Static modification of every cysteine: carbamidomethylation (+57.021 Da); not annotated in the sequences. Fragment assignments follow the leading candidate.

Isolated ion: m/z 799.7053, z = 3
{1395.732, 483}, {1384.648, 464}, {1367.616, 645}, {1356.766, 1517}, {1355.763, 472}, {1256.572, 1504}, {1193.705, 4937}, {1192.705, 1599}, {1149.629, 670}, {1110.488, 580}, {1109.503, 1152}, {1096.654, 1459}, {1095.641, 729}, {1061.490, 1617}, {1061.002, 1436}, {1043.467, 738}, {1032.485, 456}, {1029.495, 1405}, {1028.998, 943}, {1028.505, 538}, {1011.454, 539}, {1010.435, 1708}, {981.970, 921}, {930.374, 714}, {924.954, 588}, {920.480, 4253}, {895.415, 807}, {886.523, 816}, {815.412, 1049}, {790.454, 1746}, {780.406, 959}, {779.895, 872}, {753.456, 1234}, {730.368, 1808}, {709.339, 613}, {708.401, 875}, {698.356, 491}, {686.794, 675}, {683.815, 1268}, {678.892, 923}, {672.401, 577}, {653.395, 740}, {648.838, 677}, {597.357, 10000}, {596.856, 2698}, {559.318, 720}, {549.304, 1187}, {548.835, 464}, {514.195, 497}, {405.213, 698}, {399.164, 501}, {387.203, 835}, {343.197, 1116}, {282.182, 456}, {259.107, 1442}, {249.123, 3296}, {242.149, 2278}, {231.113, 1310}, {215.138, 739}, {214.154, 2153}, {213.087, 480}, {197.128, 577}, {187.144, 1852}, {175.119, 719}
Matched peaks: 175.119 (y1); 249.123 (a2); 259.107 (b2-H2O); 648.838 (y11++); 708.401 (y6); 730.368 (y12++); 779.895 (y13++); 815.412 (y14++); 920.480 (y8); 981.970 (y16++); 1028.998 (y18-CH4SO++); 1029.495 (y18-CH4SO++ M+1); 1032.485 (y17++); 1061.002 (y18++); 1149.629 (y10); 1395.732 (y12-CH4SO)
Match: EFGTDW(+31.99)AVYM(+15.99)TKPDGTYVIR - high, 85%; alternatively something else - very low, 15%
PTMs: dioxidation on W6 and oxidation on M10 | Chemical formula: C108H157N25O35S | Monoisotopic mass: 2396.0995 Da | Matched intensity: 26% | Backbone bonds with an ion: 11 of 19 | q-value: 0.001 | Measured neutral mass: 2396.094 Da

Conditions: The sample analysed here came from Cricetulus griseus. Conditions of this sample: strain: CHO-K1 (monoclonal antibody producing); material: cells; medium: SFM-II; treatment: 37 °C (no shift). Proteins were digested with trypsin. Setup: Orbitrap Eclipse, HCD.